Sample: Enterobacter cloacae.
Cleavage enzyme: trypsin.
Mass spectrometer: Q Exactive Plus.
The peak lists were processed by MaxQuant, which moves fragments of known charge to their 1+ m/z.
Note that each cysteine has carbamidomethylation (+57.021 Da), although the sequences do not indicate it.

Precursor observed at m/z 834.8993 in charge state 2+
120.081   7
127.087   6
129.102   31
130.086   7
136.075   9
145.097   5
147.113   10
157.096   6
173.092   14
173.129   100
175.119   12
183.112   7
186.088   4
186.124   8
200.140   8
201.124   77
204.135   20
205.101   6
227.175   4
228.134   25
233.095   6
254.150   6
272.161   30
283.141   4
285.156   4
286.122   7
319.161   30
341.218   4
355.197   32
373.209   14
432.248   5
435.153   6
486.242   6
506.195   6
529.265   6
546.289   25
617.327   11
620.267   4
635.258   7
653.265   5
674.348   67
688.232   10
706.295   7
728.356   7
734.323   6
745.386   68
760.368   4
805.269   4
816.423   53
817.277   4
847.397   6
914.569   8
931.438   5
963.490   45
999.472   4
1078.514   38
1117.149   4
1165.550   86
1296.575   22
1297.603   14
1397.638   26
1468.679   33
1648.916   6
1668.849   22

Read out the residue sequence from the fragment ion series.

Precursor m/z 834.8993, charge 2+, neutral mass 1667.784 Da.

y ions, from the C-terminus, starting at water plus a proton (19.018):
y1 147.113: +128.095 = K
y2 204.135: +57.022 = G
y3 319.161: +115.026 = D
y4 432.248: +113.087 = L/I
y5 546.289: +114.041 = N
y6 617.327: +71.038 = A
y7 674.348: +57.021 = G
y8 745.386: +71.038 = A
y9 816.423: +71.037 = A
y10 963.490: +147.067 = F
y11 1078.514: +115.024 = D
y12 1165.550: +87.036 = S
y14 1397.638: +232.088 = a gap, perhaps M + T
y15 1468.679: +71.041 = A
What is left from the last y ion to MH+: 200.11 = a gap, perhaps L/I + S, or T + V

b ions in order from the N-terminus, measured from a proton (1.007):
b2 201.124: +200.117 = a gap, perhaps L/I + S, or T + V
b3 272.161: +71.037 = A
b4 373.209: +101.048 = T

Given the precursor mass, the b ion at 373.209 and the y ion at 1165.550 break bonds that are 131.04 apart: M

The steps fix [gap 200.117]ATMSDFAAGANLDGK, where a mass stands for residues that they leave open. Each L may be isoleucine.

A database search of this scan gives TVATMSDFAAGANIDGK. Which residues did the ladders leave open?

200.117 Da is TV, whose residues add up to 200.116.
Peptide mass: 1667.782 Da (calculated).

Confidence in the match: very strong
Marked peaks:
ion	m/z
a2	173.129
y12	1165.550
b2	201.124
y8	745.386
y7	674.348
y9	816.423
y10	963.490
y11	1078.514
y15	1468.679
b4-18	355.197
y1-18	129.102
b3	272.161
y3	319.161
y14	1397.638
int. NI	228.134
y5	546.289
y2	204.135
int. AT	173.092
b4	373.209
y6	617.327
y1	147.113
y2-18	186.124
int. NI-28	200.140
imm. F	120.081
y1-17	130.086
y8-17	728.356
b2-18	183.112
int. TM-28	205.101
b5-18	486.242
b3-18	254.150
int. TM	233.095
y5-17	529.265
int. TMSD	435.153
int. AT-28	145.097
y4	432.248
int. AN	186.088